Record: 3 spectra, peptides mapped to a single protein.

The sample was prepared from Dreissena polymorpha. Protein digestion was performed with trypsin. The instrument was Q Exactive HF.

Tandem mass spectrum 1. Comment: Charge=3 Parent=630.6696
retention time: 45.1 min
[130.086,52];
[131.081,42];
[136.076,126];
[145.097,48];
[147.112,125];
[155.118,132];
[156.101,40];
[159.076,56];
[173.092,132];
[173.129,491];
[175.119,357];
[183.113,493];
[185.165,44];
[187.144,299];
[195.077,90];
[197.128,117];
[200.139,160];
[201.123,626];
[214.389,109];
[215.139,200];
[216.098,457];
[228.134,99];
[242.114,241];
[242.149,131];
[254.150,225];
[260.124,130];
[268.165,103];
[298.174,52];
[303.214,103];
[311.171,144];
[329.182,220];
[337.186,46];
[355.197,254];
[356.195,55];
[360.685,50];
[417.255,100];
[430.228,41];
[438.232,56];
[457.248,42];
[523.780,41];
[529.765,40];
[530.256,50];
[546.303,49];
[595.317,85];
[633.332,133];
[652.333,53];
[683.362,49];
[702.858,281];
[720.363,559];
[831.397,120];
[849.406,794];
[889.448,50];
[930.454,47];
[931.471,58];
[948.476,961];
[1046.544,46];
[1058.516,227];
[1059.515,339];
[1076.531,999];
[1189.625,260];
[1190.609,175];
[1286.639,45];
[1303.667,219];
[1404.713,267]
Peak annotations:
m/z 1076.531: y9
m/z 948.476: y8
m/z 849.406: y7
m/z 201.123: b2
m/z 720.363: y6
m/z 183.113: b2-H2O
m/z 173.129: a2
m/z 216.098: int TN
m/z 175.119: y1
m/z 1059.515: y9-NH3
m/z 187.144: int TI-CO
m/z 702.858: y12++
m/z 1404.713: y12
m/z 1189.625: y10
m/z 355.197: b4-H2O
m/z 242.114: int SAT-H2O
m/z 1058.516: y9-H2O
m/z 254.150: b3-H2O
m/z 329.182: int ITN
m/z 1303.667: y11
m/z 215.139: int TI
m/z 200.139: int NI-CO
m/z 311.171: int ITN-H2O
m/z 633.332: y5
m/z 173.092: int AT
m/z 242.149: int IQ
m/z 260.124: int SAT
m/z 831.397: y7-H2O
m/z 197.128: int TI-H2O
m/z 303.214: y2
m/z 417.255: y3
m/z 228.134: int NI
m/z 595.317: y10++
m/z 159.076: int SA
m/z 356.195: int NIQ
m/z 652.333: y11++
m/z 530.256: y9-NH3++
m/z 360.685: y6++
m/z 546.303: y4
m/z 145.097: int AT-CO
m/z 1286.639: y11-NH3
m/z 131.081: int SA-CO
m/z 430.228: int TITN
m/z 529.765: y9-H2O++
Proposed peptide: LSATITNIQVESSENKR
Certainty: firm

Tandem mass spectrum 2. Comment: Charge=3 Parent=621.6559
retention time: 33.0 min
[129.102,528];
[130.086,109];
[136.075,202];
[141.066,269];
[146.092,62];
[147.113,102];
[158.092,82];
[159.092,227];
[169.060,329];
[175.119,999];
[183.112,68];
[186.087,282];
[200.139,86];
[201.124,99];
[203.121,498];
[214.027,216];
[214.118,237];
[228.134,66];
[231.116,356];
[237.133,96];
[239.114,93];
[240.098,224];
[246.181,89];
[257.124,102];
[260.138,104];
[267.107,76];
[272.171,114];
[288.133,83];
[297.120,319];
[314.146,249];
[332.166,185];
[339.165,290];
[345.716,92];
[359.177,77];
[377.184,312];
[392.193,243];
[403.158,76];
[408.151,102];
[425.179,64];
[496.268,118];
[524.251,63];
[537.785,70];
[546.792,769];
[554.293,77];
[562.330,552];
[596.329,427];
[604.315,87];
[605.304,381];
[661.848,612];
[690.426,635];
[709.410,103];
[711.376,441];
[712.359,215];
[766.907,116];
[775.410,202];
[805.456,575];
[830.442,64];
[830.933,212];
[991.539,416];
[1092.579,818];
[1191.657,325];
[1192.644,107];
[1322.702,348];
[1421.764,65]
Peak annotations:
m/z 175.119: y1
m/z 1092.579: y9
m/z 546.792: y9++
m/z 690.426: y6
m/z 661.848: y11++
m/z 805.456: y7
m/z 562.330: y5
m/z 203.121: int VM-CO
m/z 711.376: y12++
m/z 596.329: y10++
m/z 991.539: y8
m/z 231.116: int VM
m/z 1322.702: y11
m/z 169.060: b2-NH3
m/z 1191.657: y10
m/z 297.120: b3-NH3
m/z 186.087: b2
m/z 314.146: b3
m/z 159.092: immonium W
m/z 830.933: y14-NH3++
m/z 775.410: y13++
m/z 332.166: int MVT
m/z 496.268: y8++
m/z 766.907: y13-NH3++
m/z 260.138: int TW-CO
m/z 257.124: int QQ
m/z 201.124: int VT
m/z 345.716: y6++
m/z 200.139: int QV-CO
m/z 288.133: int TW
m/z 158.092: a2
m/z 359.177: int QVM
m/z 403.158: int TWD
m/z 537.785: y9-H2O++
m/z 183.112: int VT-H2O
m/z 228.134: int QV
m/z 1421.764: y12
m/z 830.442: y14-H2O++
m/z 425.179: b4-NH3
m/z 524.251: b5-NH3
Proposed peptide: ANQQVMVTWDKGTTKR
Certainty: firm

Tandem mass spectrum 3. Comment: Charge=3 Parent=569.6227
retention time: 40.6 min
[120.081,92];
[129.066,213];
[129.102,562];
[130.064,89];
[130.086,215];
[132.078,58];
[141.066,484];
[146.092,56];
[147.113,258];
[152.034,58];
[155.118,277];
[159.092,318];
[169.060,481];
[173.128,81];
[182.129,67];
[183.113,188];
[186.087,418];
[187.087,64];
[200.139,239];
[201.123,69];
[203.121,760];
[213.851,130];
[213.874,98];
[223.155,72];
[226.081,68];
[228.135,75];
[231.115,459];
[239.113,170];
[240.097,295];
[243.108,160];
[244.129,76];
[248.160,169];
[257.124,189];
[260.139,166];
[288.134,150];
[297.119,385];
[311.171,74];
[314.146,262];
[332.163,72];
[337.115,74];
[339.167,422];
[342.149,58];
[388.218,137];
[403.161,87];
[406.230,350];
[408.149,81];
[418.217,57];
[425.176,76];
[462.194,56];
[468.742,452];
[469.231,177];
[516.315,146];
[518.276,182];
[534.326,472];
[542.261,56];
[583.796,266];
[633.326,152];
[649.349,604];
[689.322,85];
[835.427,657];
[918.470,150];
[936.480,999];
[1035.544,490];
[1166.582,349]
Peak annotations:
m/z 936.480: y8
m/z 203.121: int VM-CO
m/z 835.427: y7
m/z 649.349: y6
m/z 129.102: y1-H2O
m/z 1035.544: y9
m/z 169.060: b2-NH3
m/z 534.326: y5
m/z 231.115: int VM
m/z 468.742: y8++
m/z 186.087: b2
m/z 297.119: b3-NH3
m/z 406.230: y4
m/z 1166.582: y10
m/z 159.092: immonium W
m/z 583.796: y10++
m/z 314.146: b3
m/z 147.113: y1
m/z 200.139: int QV-CO
m/z 130.086: y1-NH3
m/z 257.124: int QQ
m/z 183.113: int VT-H2O
m/z 518.276: y9++
m/z 248.160: y2
m/z 260.139: int TW-CO
m/z 243.108: int NQ
m/z 633.326: y11++
m/z 918.470: y8-H2O
m/z 288.134: int TW
m/z 516.315: y5-H2O
m/z 388.218: y4-H2O
m/z 403.161: int TWD
m/z 173.128: int VT-CO
m/z 425.176: b4-NH3
m/z 244.129: int DK
m/z 228.135: int QV
m/z 332.163: int MVT
m/z 201.123: int VT
m/z 418.217: y7++
Proposed peptide: ANQQVMVTWDKGTTK
Certainty: firm

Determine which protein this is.
MIB/HERC2 domain-containing protein (DPMN_077952, A0A9D3YQA5).

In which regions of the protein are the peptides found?
LSATITNIQVESSENKR (112-128), ANQQVMVTWDKGTTK (348-362), ANQQVMVTWDKGTTKR (348-363).

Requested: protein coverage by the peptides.
Coverage by residue: 33 of 383 (9%).